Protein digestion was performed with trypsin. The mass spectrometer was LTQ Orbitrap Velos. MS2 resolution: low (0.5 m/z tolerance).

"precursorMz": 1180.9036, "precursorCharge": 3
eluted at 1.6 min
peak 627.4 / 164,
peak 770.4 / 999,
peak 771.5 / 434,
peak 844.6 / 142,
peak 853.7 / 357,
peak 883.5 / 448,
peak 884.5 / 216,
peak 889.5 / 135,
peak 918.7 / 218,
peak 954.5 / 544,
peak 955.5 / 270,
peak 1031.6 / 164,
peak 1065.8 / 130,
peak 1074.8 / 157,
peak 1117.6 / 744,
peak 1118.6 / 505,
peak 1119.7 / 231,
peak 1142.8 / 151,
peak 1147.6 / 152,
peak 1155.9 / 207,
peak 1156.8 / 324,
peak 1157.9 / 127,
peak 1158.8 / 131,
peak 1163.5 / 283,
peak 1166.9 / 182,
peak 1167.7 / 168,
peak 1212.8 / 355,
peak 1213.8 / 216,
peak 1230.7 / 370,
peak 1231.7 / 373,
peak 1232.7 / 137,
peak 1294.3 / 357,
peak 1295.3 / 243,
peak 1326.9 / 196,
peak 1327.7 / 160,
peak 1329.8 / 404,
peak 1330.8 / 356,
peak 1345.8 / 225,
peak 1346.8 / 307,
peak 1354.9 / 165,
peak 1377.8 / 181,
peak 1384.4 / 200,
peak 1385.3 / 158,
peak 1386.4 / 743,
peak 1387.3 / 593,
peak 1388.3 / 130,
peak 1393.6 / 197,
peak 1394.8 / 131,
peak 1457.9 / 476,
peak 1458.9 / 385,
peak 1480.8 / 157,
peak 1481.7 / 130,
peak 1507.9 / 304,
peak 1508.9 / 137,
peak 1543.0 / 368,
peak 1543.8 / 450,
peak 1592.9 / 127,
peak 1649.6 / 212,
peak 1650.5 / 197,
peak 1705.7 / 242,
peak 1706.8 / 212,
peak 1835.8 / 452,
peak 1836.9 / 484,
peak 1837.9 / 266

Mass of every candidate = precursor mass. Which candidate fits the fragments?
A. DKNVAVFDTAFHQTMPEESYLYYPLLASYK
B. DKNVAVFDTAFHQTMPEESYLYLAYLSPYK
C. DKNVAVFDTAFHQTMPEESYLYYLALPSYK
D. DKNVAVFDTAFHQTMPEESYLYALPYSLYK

D = DKNVAVFDTAFHQTMPEESYLYALPYSLYK. Matches (b and y ions) = 22 for A, 24 for B, 22 for C and 26 for D.

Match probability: 99%
Fragment ions: y6 770.4, y9 1117.6, b24++ 1386.4, y8 954.5, y9 isotope 1118.6, y15 isotope 1836.9, y24++ 1457.9, y15 1835.8, y7 883.5, y6 isotope 771.5, b23++ 1329.8, y10 1230.7, y26++ 1543.0, b15++ 853.7, b22++ 1294.3, b21++ 1212.8, y8 isotope 955.5, b15 1705.7, b12 1345.8, y15++ 918.7, y7 isotope 884.5, b15 isotope 1706.8, y28++ 1649.6, b20++ 1155.9, y23++ 1384.4, y11 1393.6, y22++ 1326.9, y19++ 1166.9, b6 627.4, y12 1480.8, b19++ 1074.8, y29+++ 1142.8, b15-H2O++ 844.6, b8 889.5, y11 isotope 1394.8, y12 isotope 1481.7